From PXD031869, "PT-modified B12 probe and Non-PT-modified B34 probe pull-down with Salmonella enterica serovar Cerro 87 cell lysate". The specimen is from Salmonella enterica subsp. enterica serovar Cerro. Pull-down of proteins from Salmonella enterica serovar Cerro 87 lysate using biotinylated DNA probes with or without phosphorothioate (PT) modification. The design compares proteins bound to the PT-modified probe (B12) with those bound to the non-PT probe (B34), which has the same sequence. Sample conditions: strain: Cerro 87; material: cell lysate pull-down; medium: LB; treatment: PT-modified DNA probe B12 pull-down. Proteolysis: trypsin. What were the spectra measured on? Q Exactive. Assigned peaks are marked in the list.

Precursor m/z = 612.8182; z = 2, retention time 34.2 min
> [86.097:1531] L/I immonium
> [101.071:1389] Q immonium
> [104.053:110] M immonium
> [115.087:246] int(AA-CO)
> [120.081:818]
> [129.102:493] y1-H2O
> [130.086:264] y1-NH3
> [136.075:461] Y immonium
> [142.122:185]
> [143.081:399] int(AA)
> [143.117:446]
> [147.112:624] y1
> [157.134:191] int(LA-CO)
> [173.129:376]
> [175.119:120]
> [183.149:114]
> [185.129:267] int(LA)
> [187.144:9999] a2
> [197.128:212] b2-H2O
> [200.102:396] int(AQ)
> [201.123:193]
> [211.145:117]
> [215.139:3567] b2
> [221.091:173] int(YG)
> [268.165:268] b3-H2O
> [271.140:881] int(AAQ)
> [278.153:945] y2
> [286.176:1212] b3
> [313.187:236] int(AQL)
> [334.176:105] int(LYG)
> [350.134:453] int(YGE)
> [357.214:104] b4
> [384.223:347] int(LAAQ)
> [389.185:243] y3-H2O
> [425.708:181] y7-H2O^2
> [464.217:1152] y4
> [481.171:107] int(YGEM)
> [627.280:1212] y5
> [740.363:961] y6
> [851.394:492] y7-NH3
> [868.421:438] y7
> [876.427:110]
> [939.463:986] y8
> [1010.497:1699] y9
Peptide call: TLAAQLYGEMK
Conf.: 0.99
Mods: none | Error: -0.1 ppm | Intensity explained: 93% | Cleavages seen: 8 of 10 | Precursor neutral mass: 1223.622 Da | Order not fixed by the main ion series: T1-L2, G8-E9